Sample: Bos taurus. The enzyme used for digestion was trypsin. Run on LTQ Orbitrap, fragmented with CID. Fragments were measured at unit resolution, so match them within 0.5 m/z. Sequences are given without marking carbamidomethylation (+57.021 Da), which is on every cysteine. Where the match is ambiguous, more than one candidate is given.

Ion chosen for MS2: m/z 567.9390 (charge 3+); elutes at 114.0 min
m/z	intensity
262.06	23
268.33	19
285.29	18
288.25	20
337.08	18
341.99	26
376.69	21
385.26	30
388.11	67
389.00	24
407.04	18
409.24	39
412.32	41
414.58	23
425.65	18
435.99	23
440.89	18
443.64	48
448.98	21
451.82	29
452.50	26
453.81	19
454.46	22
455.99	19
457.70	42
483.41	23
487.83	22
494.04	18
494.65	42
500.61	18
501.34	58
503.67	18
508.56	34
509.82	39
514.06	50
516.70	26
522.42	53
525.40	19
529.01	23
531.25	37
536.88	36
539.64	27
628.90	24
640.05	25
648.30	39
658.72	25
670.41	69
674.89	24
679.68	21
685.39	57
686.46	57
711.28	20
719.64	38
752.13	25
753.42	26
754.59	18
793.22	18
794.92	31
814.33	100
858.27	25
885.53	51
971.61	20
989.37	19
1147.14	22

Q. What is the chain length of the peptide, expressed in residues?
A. The peptide is 16 residues long.

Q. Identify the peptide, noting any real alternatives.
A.
1. KMGAPGSGMAEYLFDK, 99%

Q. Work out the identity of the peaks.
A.
mz,ion
814.33,y6
388.11,b4
685.39,y5
522.42,y4
885.53,y7
409.24,y3
389.00,b4+i
262.06,y2

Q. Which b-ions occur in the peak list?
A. b4.

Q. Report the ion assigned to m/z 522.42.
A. m/z 522.42 = y4; the last 4 residues (LFDK), charge 1+.

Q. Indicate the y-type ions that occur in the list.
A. y2, y3, y4, y5, y6 and y7.

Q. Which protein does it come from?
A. Ferritin heavy chain (FTH1, O46414), residues 158 to 173 (shared; other genes: 3).